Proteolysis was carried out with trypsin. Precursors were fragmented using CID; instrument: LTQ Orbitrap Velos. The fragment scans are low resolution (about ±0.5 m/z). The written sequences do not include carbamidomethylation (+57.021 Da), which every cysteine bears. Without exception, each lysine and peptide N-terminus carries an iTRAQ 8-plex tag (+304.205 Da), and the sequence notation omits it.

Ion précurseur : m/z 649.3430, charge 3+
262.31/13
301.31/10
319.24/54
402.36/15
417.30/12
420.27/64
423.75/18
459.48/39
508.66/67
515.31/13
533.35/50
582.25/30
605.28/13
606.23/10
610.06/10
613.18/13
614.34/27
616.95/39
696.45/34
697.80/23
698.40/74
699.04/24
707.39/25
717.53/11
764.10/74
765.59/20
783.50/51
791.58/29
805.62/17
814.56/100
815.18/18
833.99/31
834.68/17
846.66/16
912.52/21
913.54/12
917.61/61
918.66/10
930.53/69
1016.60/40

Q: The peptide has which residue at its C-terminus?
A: It is arginine (R).

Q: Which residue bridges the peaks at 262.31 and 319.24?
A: A gap of 56.93 fits glycine (G), residue mass 57.02.

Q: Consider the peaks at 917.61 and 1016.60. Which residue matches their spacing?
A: The gap is 98.99, which matches valine (V), residue mass 99.07.

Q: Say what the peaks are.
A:
  262.31 y2
  301.31 y3-H2O
  319.24 y3
  420.27 y4 or b1
  423.75 b5++
  508.66 b7++
  515.31 y9++ or y5-H2O
  533.35 y5
  582.25 b8++
  616.95 b9-H2O++
  696.45 y6
  698.40 b10-H2O++
  707.39 b10++
  717.53 b4
  764.10 y14++ or b11++
  783.50 y7
  805.62 b12-H2O++
  814.56 b12++
  833.99 b13-H2O++
  912.52 y8-H2O
  913.54 y8-H2O isotope
  917.61 b6
  918.66 b6 isotope
  930.53 y8
  1016.60 b7

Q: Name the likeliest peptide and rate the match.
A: DSPIEAVFSYLTGSR
Probability: 0.99